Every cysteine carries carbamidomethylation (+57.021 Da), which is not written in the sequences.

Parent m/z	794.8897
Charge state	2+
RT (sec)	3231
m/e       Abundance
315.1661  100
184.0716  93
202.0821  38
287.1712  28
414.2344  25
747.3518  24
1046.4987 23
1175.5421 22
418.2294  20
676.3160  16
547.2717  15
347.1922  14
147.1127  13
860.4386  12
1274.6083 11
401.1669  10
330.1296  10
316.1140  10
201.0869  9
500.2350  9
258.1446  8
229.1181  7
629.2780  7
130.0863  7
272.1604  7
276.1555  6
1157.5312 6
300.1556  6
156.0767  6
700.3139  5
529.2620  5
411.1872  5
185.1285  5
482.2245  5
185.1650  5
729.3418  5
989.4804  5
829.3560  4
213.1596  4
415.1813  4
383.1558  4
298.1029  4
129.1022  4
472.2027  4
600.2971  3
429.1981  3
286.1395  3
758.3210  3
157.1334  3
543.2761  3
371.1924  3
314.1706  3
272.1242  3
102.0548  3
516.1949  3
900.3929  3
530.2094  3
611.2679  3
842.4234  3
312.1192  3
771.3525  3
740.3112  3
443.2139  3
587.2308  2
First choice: (+43.01)-SALVEGEIAEEAAEK
Confidence in the match: 99%
Could also be: -
Modified residues: carbamylation on the N-terminus; Formula: C66H109N17O28; Theoretical neutral mass: 1587.7628 Da; Mass error: +1.3 ppm; Matched intensity: 89%; Taxon: Homo sapiens; Observed mass: 1587.765 Da; Order not shown by the fragments: S1-A2
Annotated peaks: 147.1127 (y1) | 276.1555 (y2) | 347.1922 (y3) | 418.2294 (y4) | 547.2717 (y5) | 676.3160 (y6) | 747.3518 (y7) | 860.4386 (y8) | 989.4804 (y9) | 1046.4987 (y10) | 1175.5421 (y11) | 1274.6083 (y12) | 202.0821 (b2) | 315.1661 (b3) | 414.2344 (b4) | 543.2761 (b5) | 600.2971 (b6) | 729.3418 (b7) | 842.4234 (b8) | 129.1022 (y1-H2O) | 130.0863 (y1-NH3) | 258.1446 (y2-H2O) | 529.2620 (y5-H2O) | 1157.5312 (y11-H2O) | 184.0716 (b2-H2O) | 287.1712 (a3) | 157.1334 (internal AL-CO) | 185.1285 (internal AL) | 185.1650 (internal LV-CO) | 201.0869 (internal AE) | 213.1596 (internal LV) | 229.1181 (internal VE) | 272.1242 (internal EAA) | 286.1395 (internal VEG) | 298.1029 (internal EGE-H2O) | 300.1556 (internal GEI) | 312.1192 (internal AEE-H2O) | 314.1706 (internal EIA) | 316.1140 (internal EGE) | 330.1296 (internal AEE) | 371.1924 (internal GEIA) | 401.1669 (internal AEEA) | 415.1813 (internal VEGE) | 429.1981 (internal EGEI) | 443.2139 (internal EIAE) | 102.0548 (E immonium)

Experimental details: The specimen is from Homo sapiens. Experimental condition: clinical group: histologically normal; time: adult; material: adrenal gland; extract: basic reversed-phase peptide fractionation; method: basic reversed-phase fractionation, LTQ Orbitrap Velos; fraction: 29. Peptide fragmentation: HCD.